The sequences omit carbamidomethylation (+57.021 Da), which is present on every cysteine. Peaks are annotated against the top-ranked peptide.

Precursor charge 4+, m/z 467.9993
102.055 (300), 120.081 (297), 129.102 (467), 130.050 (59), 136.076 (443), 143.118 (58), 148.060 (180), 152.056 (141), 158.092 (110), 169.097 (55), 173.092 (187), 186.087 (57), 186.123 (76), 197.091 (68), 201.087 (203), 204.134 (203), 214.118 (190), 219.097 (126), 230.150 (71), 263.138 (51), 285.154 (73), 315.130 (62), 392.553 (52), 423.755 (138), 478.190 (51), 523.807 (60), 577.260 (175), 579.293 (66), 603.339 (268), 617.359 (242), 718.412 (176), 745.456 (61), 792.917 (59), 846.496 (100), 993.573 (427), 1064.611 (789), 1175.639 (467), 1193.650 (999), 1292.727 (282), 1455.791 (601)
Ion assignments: 1193.65 (y11); 1064.61 (y10); 1455.79 (y13); 129.10 (y1-18); 1175.64 (y11-18); 136.08 (immonium Y); 993.57 (y9); 102.06 (immonium E); 120.08 (immonium F); 1292.73 (y12); 617.36 (y6); 204.13 (y2); 201.09 (int AE); 214.12 (b2); 173.09 (int AE-28); 577.26 (b5); 423.76 (y8(2+)); 158.09 (int NA-28); 846.50 (y8); 186.12 (a2); 285.15 (b3); 230.15 (int TK); 197.09 (b2-17); 315.13 (int NAE); 745.46 (y7); 523.81 (y10-18(2+)); 792.92 (y14(2+)); 186.09 (int NA); 478.19 (int NAEY); 263.14 (int YV)
Top hit: VNAEYVEAFTKGEVKGK (confident)
Modifications: none; Formula: C84H133N21O27; Monoisotopic mass: 1867.9680 Da; Error: +0.1 ppm; Explained intensity: 86%; Bonds covered: 11 of 16; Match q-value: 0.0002; Protein: ATP synthase subunit alpha (atpA, P0ABB2); Residues: 304-320; Observed mass: 1867.968 Da; Residues whose order the peaks leave open: V1-N2, G12-K15, G16-K17

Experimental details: Species of origin: Escherichia coli. The digest was prepared with trypsin. Source instrument: Q Exactive Plus. Fragments with a clear isotope pattern were recalculated as singly charged ions.